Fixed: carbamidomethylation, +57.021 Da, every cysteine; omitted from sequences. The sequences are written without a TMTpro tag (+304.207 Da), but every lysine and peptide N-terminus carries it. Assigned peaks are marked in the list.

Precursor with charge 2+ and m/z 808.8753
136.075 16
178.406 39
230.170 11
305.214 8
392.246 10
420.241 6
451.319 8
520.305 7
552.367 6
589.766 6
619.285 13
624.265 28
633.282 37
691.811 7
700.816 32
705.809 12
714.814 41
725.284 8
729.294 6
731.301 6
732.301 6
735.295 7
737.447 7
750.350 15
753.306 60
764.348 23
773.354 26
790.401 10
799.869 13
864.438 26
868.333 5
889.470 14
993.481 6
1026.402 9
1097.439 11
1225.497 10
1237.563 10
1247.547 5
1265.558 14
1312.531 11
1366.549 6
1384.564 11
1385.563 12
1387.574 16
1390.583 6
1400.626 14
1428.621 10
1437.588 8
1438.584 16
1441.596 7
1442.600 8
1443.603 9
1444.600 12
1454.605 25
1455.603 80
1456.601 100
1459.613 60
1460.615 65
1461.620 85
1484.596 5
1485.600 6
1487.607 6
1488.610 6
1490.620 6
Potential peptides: none found

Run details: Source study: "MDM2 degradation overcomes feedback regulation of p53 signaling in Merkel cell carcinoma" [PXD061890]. The sample analysed here came from Homo sapiens. Digestion protease: trypsin. The measurements used Orbitrap Fusion Lumos as the mass spectrometer and HCD for fragmentation.